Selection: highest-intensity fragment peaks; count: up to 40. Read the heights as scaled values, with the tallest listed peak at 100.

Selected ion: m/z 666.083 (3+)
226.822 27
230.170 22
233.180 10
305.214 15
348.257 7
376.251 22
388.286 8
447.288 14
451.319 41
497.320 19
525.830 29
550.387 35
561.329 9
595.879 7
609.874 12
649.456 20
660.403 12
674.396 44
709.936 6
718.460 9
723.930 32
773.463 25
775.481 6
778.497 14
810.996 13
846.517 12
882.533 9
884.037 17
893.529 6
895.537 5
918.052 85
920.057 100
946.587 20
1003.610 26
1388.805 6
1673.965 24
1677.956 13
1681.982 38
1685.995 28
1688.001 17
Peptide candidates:
  (tmtpro)-AANK(tmtpro)GPAEVVK(tmtpro) [99%]
Elemental formula: C71[13C]21H157N17[15N]6O24
Explained intensity: 49%
Bonds covered: 9 of 10
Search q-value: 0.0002
From protein: Large ribosomal subunit protein bL21 (rplU, Q6MGS3)
Taxon: Bdellovibrio bacteriovorus
Observed mass: 1995.227 Da
Matched peaks: b8^2 (674.396); y1 (451.319); y2 (550.387); b9^2 (723.930); b5^2 (525.830); y7 (1003.610); b10^2 (773.463); b1 (376.251); y6 (946.587); y3 (649.456); b4^2 (497.320); intact tag (305.214); y4 (778.497); b2 (447.288); y10^2 (810.996); b7^2 (609.874); prec-NH3^3 (660.403); y8^2 (718.460); b3 (561.329); a1 (348.257); y9^2 (775.481)

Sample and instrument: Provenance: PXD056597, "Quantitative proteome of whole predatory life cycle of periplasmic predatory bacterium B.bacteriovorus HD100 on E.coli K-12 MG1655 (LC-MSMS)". Sample species: Bdellovibrio bacteriovorus HD100. The sample: strain: HD100 and K-12 MG1655; material: cell pellet; genotype: wild type; medium: Ca/HEPES buffer. The protease used was trypsin. Spectrometer: Orbitrap Fusion Lumos.